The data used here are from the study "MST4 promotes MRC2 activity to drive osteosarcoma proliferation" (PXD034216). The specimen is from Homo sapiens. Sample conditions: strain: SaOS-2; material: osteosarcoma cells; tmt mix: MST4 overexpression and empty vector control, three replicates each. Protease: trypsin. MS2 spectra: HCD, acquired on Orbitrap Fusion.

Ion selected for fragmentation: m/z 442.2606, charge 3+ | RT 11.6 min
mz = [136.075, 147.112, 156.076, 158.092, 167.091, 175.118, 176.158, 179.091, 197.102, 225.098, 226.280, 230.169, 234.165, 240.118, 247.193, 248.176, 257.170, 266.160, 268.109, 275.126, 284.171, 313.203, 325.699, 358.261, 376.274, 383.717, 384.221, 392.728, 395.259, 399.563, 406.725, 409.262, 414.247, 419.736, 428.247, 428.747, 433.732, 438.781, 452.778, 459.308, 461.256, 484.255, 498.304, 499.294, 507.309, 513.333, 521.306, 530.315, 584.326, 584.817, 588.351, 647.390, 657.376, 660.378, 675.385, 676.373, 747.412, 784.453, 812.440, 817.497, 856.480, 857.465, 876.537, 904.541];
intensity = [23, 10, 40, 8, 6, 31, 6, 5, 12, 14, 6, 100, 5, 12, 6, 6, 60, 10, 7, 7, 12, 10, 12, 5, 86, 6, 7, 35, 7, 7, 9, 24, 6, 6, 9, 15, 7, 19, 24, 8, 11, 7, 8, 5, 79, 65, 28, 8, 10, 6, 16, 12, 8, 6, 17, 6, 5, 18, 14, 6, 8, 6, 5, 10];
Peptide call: K(tmt)TESHHK(tmt)
Est. probability: 55%
Alternatives: (tmt)-KTESHHK(tmt) - 25%
Neutral mass: 1323.760 Da
Ion assignments for the leading candidate:
- y1, 376.274
- y2, 513.333
- y2 2+, 257.170
- y3 2+, 325.699
- y5 2+, 433.732
- y6 2+, 484.255
- b2, 459.308
- b3, 588.351
- b4, 675.385
- b5, 812.440
- b5 2+, 406.725
- y1-H2O, 358.261
- b4-H2O, 657.376
- a4, 647.390
- a5, 784.453
- tag ion, 230.169